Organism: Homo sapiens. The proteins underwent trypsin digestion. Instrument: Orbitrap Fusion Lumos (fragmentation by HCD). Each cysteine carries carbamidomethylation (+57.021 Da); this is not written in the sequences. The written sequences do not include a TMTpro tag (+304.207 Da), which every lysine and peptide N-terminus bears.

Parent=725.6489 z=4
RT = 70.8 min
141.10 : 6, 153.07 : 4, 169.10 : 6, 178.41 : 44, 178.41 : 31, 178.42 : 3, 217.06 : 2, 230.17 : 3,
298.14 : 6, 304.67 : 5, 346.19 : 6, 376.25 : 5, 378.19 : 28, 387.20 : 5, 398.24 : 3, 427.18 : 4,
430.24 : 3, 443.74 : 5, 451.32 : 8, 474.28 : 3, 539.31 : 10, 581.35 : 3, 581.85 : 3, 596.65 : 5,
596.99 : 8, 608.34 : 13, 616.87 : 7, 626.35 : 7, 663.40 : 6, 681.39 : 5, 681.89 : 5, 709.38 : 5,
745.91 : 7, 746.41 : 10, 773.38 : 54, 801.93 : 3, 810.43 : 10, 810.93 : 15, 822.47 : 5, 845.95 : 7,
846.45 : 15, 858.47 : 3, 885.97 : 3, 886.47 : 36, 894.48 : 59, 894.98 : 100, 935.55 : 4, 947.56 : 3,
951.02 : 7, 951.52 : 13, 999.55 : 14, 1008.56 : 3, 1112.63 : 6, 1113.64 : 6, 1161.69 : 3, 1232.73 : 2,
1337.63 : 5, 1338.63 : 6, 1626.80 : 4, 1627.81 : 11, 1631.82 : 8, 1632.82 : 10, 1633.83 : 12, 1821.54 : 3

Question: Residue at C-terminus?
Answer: Lysine, symbol K.

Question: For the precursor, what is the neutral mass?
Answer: 2898.566 Da, obtained as 4 × (m/z − 1.00728).

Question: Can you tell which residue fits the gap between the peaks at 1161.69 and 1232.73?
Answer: Taking the difference yields 71.04, in agreement with alanine (A), residue mass 71.04.

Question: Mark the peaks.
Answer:
y1 +K 451.32
y3 +PD 663.40
y6 +GAR 947.56
y6^2+ 474.28
y8 +TL 1161.69
y8^2+ 581.35
y9 +A 1232.73
y9^2+ 616.87
y10^2+ +E 681.39
y11^2+ +E 745.91
y12^2+ +E 810.43
y13^2+ +A 845.95
y14^2+ +P 894.48
y14^3+ 596.65
y15^2+ +L 951.02
b1 +A 376.25
b2 +Y 539.31
b3 +S 626.35
b4 +M[Oxidation] 773.38
b5 +I 886.47
b6 +L 999.55
b7 +L 1112.63
y14-NH3^2+ 885.97
b3-H2O 608.34
b4-CH4SO 709.38
b5-CH4SO 822.47
b6-CH4SO 935.55
a5 858.47
int. PA-CO 141.10
int. PA 169.10
int. PAE 298.14
int. PAEE 427.18
y8^2+ M+1 581.85
y14^3+ M+1 596.99
y10^2+ M+1 681.89
y11^2+ M+1 746.41
y12^2+ M+1 810.93
y14^2+ M+1 894.98
y15^2+ M+1 951.52
b7 M+1 1113.64

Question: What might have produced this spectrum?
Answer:
1) AYSM[Oxidation]ILLPAEEEATLGARPDK	near certain, 99%

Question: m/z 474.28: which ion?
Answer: You are looking at y6^2+ at m/z 474.28, which corresponds to the last 6 residues (GARPDK), charge 2+.

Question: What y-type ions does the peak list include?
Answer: y1, y3, y6, y8, y9, y10, y11, y12, y13, y14 and y15.